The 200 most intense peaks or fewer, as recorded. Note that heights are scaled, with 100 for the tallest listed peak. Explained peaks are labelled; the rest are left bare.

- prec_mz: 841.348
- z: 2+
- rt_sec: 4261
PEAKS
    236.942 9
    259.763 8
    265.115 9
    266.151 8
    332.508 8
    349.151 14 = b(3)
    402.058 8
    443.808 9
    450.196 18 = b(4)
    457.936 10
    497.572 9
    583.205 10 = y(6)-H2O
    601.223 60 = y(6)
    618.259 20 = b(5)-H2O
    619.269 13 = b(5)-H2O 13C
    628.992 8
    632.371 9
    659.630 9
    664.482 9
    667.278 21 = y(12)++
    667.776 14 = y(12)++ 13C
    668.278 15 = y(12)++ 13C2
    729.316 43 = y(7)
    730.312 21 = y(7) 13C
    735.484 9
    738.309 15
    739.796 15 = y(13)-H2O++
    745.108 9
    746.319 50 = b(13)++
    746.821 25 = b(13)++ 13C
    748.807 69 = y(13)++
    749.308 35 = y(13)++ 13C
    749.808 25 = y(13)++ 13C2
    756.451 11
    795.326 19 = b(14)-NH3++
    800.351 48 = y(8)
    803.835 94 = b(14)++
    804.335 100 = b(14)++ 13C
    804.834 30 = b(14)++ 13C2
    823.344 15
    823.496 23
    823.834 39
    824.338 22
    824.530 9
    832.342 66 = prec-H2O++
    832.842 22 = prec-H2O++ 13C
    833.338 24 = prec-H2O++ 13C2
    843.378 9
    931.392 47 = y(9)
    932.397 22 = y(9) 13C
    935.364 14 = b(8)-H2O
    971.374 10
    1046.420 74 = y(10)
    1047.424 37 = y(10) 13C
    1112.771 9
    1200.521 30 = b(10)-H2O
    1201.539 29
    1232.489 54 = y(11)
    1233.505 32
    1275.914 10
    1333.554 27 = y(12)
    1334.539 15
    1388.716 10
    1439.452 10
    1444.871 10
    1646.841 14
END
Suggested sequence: GQYTWDMAKHGTDDG
Reliability: 0.99
Competing matches: nothing close
Mods: none
Formula: C71H100N20O26S
Theoretical neutral mass: 1680.6838 Da
Matched intensity: 73%
Precursor neutral mass: 1680.681 Da

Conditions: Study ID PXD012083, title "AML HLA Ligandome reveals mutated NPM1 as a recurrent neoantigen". The sample was sourced from Homo sapiens. Sample conditions: material: peripheral blood mononuclear cells; clinical group: acute myeloid leukemia; extract: HLA-bound peptides (immunoprecipitation). Which protease was used? None; the peptides were measured undigested. MS/MS fragmentation: CID.